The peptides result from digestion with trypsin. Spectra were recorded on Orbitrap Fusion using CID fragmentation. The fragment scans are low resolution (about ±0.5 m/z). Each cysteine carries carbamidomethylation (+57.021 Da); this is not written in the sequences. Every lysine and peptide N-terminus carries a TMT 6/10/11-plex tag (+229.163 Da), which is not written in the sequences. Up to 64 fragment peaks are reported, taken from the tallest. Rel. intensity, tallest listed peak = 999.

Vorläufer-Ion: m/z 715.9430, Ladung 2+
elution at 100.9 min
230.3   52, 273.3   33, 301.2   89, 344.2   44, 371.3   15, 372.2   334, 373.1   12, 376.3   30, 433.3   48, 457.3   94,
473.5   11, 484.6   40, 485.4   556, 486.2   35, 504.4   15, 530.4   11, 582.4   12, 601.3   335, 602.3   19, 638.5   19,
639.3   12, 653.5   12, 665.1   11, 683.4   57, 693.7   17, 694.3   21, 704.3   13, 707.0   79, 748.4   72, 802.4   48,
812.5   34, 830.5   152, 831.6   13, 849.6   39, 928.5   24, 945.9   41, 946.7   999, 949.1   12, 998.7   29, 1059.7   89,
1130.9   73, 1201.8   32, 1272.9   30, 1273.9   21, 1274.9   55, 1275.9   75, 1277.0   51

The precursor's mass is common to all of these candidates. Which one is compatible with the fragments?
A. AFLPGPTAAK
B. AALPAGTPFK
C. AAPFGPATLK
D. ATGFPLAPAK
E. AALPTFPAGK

Choose E, AALPTFPAGK. Compare the matched b and y ions: 4 for A, 12 for B, 6 for C, 3 for D and 18 for E.

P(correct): 99%
Ion assignments: 376.3 (y1+), 433.3 (y2+), 504.4 (y3+), 601.3 (y4+), 748.4 (y5+), 849.6 (y6+), 946.7 (y7+), 1059.7 (y8+), 1130.9 (y9+), 301.2 (b1+), 372.2 (b2+), 485.4 (b3+), 683.4 (b5+), 830.5 (b6+), 998.7 (b8+), 928.5 (y7-H2O+), 812.5 (b6-H2O+), 273.3 (a1+), 344.2 (a2+), 457.3 (a3+), 802.4 (a6+), 707.0 (prec-H2O++), 373.1 (b2+ isotope), 486.2 (b3+ isotope), 602.3 (y4+ isotope)